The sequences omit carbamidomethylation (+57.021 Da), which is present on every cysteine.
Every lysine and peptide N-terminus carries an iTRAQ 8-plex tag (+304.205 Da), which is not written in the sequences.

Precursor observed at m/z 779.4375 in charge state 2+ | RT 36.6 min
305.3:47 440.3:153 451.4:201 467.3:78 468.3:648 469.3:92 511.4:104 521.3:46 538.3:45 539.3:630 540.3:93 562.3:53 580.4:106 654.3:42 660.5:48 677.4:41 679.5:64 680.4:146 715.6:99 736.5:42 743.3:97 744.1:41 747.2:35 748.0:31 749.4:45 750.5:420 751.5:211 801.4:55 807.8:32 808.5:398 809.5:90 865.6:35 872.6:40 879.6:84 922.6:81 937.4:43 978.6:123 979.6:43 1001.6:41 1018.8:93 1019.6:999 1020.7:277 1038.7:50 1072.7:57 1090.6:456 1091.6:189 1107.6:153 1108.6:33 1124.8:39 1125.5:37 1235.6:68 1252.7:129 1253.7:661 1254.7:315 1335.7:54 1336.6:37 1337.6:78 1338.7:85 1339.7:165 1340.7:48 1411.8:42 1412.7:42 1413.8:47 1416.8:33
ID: YAPGDAVEK
Estimated probability: 0.99
Matched intensity: 66%; Backbone bonds with an ion: 8 of 8; Protein: RNA cytidine acetyltransferase (Nat10, A6HNS0); Residues: 471-479; Measured neutral mass: 1556.860 Da
Fragment ions:
305.3 47 unassigned
440.3 153 a(1)
451.4 201 y(1)
467.3 78 unassigned
468.3 648 b(1)
469.3 92 b(1)+i
511.4 104 a(2)
521.3 46 b(2)-H2O
538.3 45 unassigned
539.3 630 b(2)
540.3 93 b(2)+i
562.3 53 y(2)-H2O
580.4 106 y(2)
654.3 42 unassigned
660.5 48 unassigned
677.4 41 unassigned
679.5 64 y(3)
680.4 146 unassigned
715.6 99 unassigned
736.5 42 unassigned
743.3 97 unassigned
744.1 41 unassigned
747.2 35 unassigned
748.0 31 unassigned
749.4 45 unassigned
750.5 420 y(4)
751.5 211 y(4)+i
801.4 55 unassigned
807.8 32 unassigned
808.5 398 b(5)
809.5 90 b(5)+i
865.6 35 y(5)
872.6 40 unassigned
879.6 84 b(6)
922.6 81 y(6)
937.4 43 unassigned
978.6 123 b(7)
979.6 43 b(7)+i
1001.6 41 y(7)-H2O
1018.8 93 unassigned
1019.6 999 y(7)
1020.7 277 y(7)+i
1038.7 50 unassigned
1072.7 57 y(8)-H2O
1090.6 456 y(8)
1091.6 189 y(8)+i
1107.6 153 b(8)
1108.6 33 b(8)+i
1124.8 39 unassigned
1125.5 37 unassigned
1235.6 68 unassigned
1252.7 129 unassigned
1253.7 661 unassigned
1254.7 315 unassigned
1335.7 54 unassigned
1336.6 37 unassigned
1337.6 78 unassigned
1338.7 85 unassigned
1339.7 165 unassigned
1340.7 48 unassigned
1411.8 42 unassigned
1412.7 42 unassigned
1413.8 47 unassigned
1416.8 33 unassigned

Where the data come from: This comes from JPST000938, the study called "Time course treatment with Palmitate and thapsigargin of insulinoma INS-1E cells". Organism of origin: Rattus rattus. Experimental condition: material: INS-1E insulinoma cells; strain: INS-1E. Digested with trypsin. These are CID spectra acquired on LTQ Orbitrap Velos. Fragment m/z values are accurate only to about 0.5.